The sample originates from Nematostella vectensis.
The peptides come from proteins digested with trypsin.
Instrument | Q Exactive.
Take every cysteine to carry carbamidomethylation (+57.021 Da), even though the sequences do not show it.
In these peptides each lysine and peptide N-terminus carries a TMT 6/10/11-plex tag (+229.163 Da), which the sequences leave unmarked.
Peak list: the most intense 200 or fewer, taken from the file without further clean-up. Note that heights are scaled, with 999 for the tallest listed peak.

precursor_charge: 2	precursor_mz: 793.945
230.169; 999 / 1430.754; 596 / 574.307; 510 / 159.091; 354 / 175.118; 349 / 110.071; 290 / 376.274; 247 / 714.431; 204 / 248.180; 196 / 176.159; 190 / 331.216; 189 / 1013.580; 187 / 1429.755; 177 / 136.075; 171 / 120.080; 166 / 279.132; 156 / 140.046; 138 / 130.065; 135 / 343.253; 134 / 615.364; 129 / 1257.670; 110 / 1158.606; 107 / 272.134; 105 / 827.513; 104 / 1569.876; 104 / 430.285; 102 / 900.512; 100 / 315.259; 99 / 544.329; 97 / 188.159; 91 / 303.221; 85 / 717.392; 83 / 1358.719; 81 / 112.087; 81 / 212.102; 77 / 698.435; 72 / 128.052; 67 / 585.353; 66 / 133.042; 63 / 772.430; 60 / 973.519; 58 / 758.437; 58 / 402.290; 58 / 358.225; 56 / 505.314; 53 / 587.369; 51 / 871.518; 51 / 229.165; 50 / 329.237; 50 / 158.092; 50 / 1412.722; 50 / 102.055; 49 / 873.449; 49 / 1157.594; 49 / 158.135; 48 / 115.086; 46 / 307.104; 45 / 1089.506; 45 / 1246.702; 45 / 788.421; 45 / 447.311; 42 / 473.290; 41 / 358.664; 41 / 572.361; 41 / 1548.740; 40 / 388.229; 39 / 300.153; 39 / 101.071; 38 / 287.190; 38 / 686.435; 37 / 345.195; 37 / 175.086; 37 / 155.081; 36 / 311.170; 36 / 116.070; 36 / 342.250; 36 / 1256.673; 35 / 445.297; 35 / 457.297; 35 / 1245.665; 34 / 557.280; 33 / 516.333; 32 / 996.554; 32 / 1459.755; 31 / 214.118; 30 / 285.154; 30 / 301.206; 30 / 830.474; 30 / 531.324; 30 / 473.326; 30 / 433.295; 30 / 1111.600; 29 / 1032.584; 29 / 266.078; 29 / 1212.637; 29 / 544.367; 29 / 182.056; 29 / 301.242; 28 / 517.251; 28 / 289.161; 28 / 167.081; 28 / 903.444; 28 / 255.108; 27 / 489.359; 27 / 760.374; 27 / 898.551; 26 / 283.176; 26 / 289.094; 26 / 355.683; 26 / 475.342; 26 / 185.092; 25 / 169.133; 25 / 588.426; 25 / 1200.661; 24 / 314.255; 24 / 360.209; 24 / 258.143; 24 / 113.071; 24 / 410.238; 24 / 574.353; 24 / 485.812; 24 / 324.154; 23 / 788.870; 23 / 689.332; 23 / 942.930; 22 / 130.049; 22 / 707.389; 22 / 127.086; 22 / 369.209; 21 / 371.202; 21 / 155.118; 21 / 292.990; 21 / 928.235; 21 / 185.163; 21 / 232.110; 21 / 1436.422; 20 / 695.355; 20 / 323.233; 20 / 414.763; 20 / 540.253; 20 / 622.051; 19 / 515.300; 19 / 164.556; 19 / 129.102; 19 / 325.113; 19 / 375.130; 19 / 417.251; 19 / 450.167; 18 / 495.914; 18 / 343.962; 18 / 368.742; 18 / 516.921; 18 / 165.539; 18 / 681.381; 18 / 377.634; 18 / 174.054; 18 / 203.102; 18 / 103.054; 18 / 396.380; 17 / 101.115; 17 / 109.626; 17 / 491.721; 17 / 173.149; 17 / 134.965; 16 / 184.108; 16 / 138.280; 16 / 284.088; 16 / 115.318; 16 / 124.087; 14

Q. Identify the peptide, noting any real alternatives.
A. TVNAVIADWVNR - 99%

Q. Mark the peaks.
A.
ion	m/z
tag ion	230.169
y4	574.307
W immonium	159.091
y1	175.118
b5	714.431
b1	331.216
b8	1013.580
b4	615.364
y2-NH3	272.134
b6	827.513
b2	430.285
b3	544.329
a1	303.221
R-NH3 immonium	112.087
a2	402.290
a4	587.369
y1-NH3	158.092
y7	873.449
y10	1157.594
y3	388.229
IAD internal	300.153
a5	686.435
y11	1256.673
y4-NH3	557.280
a3	516.333
b8-NH3	996.554
VNA internal	285.154
y2	289.161
y6	760.374
b7	898.551
y5	689.332
y3-NH3	371.202